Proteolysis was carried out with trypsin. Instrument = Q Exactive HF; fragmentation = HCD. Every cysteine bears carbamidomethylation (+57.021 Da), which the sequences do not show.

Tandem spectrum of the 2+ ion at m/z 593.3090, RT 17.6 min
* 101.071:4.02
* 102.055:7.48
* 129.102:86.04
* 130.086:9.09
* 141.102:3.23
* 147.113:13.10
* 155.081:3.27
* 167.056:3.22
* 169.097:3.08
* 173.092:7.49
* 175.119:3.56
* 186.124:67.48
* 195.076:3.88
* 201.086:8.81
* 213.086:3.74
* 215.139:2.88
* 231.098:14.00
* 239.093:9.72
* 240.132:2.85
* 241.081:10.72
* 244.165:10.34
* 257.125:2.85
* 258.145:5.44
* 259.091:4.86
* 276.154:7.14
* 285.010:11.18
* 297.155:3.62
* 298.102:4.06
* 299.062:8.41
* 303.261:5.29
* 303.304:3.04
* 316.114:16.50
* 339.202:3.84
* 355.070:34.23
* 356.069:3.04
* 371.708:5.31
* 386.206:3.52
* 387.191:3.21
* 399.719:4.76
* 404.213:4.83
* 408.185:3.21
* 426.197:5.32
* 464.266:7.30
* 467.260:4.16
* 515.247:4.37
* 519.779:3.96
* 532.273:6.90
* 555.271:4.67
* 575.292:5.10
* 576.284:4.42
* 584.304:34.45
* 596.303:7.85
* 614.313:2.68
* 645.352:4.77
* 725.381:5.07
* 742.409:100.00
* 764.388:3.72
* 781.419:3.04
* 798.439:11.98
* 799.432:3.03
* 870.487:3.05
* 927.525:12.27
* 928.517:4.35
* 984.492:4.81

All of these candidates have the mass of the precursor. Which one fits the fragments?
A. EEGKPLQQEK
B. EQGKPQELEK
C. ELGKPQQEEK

The answer is A, EEGKPLQQEK.

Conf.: 0.99
Interpreted peaks: y(6)+ (742.409), y(1)-H2O+ (129.102), internal GK (186.124), prec-H2O++ (584.304), b(3)+ (316.114), a(2)+ (231.098), y(1)+ (147.113), y(8)+ (927.525), b(2)-H2O+ (241.081), y(1)-NH3+ (130.086), internal PLQQE (596.303), a(1)+ (102.055), y(8)++ (464.266), y(2)+ (276.154), y(4)+ (532.273), y(2)-H2O+ (258.145), b(4)-H2O+ (426.197), y(6)++ (371.708), y(6)-NH3+ (725.381), b(2)+ (259.091), y(3)+ (404.213), y(5)+ (645.352), y(4)-NH3+ (515.247), internal PLQQ (467.260), b(3)-H2O+ (298.102), Imm-Q (101.071), y(9)-H2O++ (519.779), internal PLQ (339.202), b(7)-H2O+ (764.388), y(3)-H2O+ (386.206), y(3)-NH3+ (387.191), internal QQ (257.125)